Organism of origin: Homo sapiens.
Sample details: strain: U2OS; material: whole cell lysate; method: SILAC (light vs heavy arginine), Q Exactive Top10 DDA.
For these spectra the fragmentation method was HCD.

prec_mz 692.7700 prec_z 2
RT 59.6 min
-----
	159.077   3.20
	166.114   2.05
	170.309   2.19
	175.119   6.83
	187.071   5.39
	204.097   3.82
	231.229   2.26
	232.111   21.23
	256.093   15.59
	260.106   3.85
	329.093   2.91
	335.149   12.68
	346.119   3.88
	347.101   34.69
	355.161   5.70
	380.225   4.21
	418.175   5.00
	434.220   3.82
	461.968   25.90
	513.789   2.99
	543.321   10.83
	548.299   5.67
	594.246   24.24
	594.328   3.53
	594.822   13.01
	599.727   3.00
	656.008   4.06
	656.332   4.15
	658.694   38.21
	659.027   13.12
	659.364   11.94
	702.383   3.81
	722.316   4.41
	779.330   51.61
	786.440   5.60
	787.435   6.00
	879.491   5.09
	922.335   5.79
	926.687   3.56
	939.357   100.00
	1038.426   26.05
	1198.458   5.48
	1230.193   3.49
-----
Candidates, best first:
#1 GEC[Carbamidomethyl]VC[Carbamidomethyl]GQC[Carbamidomethyl]VC[Carbamidomethyl]R, probability 0.90
PTMs: carbamidomethylation on C3, carbamidomethylation on C5, carbamidomethylation on C8 and carbamidomethylation on C10
Calculated mass: 1383.5152 Da
Matched intensity: 60%
Backbone bonds with an ion: 8 of 10
Protein match: Integrin beta-1 (ITGB1, P05556)
Protein positions: 529-539
Precursor neutral mass: 1383.525 Da
Order taken from the database: G1-E2, G6-Q7
Peak annotations: 159.077 = a2, 175.119 = y1, 187.071 = b2, 232.111 = internal C[Carbamidomethyl]V-CO, 260.106 = internal C[Carbamidomethyl]V, 329.093 = b3-H2O, 335.149 = y2, 346.119 = internal C[Carbamidomethyl]GQ, 347.101 = b3, 434.220 = y3, 594.246 = y4, 599.727 = y9^2+, 779.330 = y6, 922.335 = y7-NH3, 939.357 = y7, 1038.426 = y8, 1198.458 = y9